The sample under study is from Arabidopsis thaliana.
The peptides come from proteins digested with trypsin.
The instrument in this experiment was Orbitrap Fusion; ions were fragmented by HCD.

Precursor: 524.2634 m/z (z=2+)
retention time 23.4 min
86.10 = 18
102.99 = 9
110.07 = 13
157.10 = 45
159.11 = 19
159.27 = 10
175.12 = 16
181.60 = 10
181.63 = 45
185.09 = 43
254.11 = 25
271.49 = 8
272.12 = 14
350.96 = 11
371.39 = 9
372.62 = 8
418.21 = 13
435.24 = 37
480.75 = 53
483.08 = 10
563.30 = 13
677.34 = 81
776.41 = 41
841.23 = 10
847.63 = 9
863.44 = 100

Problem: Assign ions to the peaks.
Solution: y1 at 175.12; y3 at 435.24; y4 at 563.30; y5 at 677.34; y6 at 776.41; y7 at 863.44; y8^2+ at 480.75; b2 at 185.09; b3 at 272.12; y3-NH3 at 418.21; b3-H2O at 254.11; a2 at 157.10

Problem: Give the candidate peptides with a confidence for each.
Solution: {"SPSVNQPYR": "99%"}

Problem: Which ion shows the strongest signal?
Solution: m/z 863.44 is assigned as y7, that is, the last 7 residues (SVNQPYR), charge 1+.

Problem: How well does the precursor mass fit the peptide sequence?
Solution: From the calculated m/z, 524.2645, an error of -2.2 ppm follows.

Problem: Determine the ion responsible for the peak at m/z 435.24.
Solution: You are looking at y3 at m/z 435.24, which corresponds to the last 3 residues (PYR), charge 1+.